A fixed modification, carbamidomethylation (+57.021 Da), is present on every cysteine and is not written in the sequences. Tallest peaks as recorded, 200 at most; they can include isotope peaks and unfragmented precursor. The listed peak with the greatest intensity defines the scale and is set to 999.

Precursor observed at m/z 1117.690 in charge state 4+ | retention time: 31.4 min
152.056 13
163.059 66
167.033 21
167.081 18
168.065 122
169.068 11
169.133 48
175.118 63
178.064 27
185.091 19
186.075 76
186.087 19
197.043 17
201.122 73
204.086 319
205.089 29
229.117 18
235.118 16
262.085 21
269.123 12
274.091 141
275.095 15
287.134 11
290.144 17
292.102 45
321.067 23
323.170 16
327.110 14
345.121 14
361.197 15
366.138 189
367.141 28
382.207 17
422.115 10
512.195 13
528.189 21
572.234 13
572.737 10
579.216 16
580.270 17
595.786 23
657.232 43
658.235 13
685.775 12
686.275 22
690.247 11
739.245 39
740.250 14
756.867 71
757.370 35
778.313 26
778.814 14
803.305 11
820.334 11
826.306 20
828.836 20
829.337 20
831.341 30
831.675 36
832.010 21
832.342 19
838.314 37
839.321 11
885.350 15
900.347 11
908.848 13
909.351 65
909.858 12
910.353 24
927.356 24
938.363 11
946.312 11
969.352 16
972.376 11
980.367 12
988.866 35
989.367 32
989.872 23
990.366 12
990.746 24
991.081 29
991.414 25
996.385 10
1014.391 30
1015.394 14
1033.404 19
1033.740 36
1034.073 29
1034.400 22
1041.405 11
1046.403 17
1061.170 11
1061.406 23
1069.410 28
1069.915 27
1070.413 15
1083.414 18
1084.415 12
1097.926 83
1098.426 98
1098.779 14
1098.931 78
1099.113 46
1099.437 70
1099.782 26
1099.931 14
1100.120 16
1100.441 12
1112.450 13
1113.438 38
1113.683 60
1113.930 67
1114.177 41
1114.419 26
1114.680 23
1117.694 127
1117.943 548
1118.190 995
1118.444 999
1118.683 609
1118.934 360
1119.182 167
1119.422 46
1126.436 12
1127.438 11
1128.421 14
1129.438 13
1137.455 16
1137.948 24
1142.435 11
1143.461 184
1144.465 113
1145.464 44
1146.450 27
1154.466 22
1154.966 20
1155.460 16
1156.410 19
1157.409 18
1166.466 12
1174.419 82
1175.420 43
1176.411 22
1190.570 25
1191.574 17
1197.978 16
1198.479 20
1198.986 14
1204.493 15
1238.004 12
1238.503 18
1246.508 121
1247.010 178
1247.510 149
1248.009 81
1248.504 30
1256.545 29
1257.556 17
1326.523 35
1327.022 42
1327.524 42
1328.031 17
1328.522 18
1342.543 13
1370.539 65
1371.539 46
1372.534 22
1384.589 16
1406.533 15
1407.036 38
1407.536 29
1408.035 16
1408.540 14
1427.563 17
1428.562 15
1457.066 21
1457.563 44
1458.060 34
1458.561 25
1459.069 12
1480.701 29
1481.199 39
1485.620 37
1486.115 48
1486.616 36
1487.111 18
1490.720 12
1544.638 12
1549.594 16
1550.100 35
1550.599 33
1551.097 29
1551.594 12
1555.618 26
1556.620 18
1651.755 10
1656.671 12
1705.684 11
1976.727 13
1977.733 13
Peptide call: DIGCDQHTSCPVGQTCCPSLGGSW[Dioxidation]ACCQLPHAVCCEDR
Reliability: 85%
Could also be: none found
PTMs: dioxidation on W24 | Theoretical neutral mass: 4466.7418 Da | Cleavages seen: 25 of 37 | Measured neutral mass: 4466.731 Da | Stretches of unproven order: D1-I2, G3-H7, P11-V12, G22-C26, C27-Q28, C35-E36
Ion assignments:
175.118  y1
290.144  y2
579.216  y4
739.245  y5
838.314  y6
909.351  y7
1046.403  y8
1143.461  y9
572.234  y9++
1256.545  y10
1544.638  y12
1069.410  y17++
1097.926  y18++
1154.466  y19++
1197.978  y20++
1246.508  y21++
831.341  y21+++
1326.523  y22++
1406.533  y23++
1457.066  y24++
1549.594  y26++
1033.404  y26+++
1098.779  y28+++
229.117  b2
826.306  b7
927.356  b8
1014.391  b9
1174.419  b10
1370.539  b12
685.775  b12++
1427.563  b13
1555.618  b14
778.313  b14++
1656.671  b15
828.836  b15++
908.848  b16++
1976.727  b17
988.866  b17++
1137.455  b20++
1126.436  y9-NH3
996.385  b9-H2O
1156.410  b10-H2O
201.122  a2
1342.543  a12
1113.438  precursor-NH3++++
1117.694  precursor++++
167.081  PS-H2O internal
185.091  PS internal
186.087  GQ internal
235.118  PH internal
262.085  TC internal
269.123  GQT-H2O internal
287.134  GQT internal
321.067  CC internal
327.110  SCP-H2O internal
345.121  SCP internal
382.207  PVGQ internal
422.115  TCC internal
572.737  y9++ 13C
740.250  y5 13C
778.814  b14++ 13C
829.337  b15++ 13C
831.675  y21+++ 13C
832.010  y21+++ 13C2
832.342  y21+++ 13C3
839.321  y6 13C
910.353  y7 13C
989.367  b17++ 13C
989.872  b17++ 13C2
990.366  b17++ 13C3
1015.394  b9 13C
1033.740  y26+++ 13C
1034.073  y26+++ 13C2
1034.400  y26+++ 13C3
1069.915  y17++ 13C
1070.413  y17++ 13C2
1098.426  y18++ 13C
1098.931  y18++ 13C2
1099.113  y28+++ 13C
1099.437  y18++ 13C3
1113.683  precursor-NH3++++ 13C
1113.930  precursor-NH3++++ 13C2
1114.177  precursor-NH3++++ 13C3
1117.943  precursor++++ 13C
1118.190  precursor++++ 13C2
1118.444  precursor++++ 13C3
1127.438  y9-NH3 13C
1137.948  b20++ 13C
1144.465  y9 13C
1145.464  y9 13C2
1154.966  y19++ 13C
1155.460  y19++ 13C2
1157.409  b10-H2O 13C
1175.420  b10 13C
1198.479  y20++ 13C
1198.986  y20++ 13C2
1247.010  y21++ 13C
1247.510  y21++ 13C2
1248.009  y21++ 13C3
1257.556  y10 13C
1327.022  y22++ 13C
1327.524  y22++ 13C2
1328.031  y22++ 13C3
1371.539  b12 13C
1372.534  b12 13C2
1407.036  y23++ 13C
1407.536  y23++ 13C2
1408.035  y23++ 13C3
1428.562  b13 13C
1457.563  y24++ 13C
1458.060  y24++ 13C2
1458.561  y24++ 13C3
1550.100  y26++ 13C
1550.599  y26++ 13C2
1551.097  y26++ 13C3
1556.620  b14 13C
1977.733  b17 13C

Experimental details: The digestion used trypsin. How were the ions fragmented? By HCD.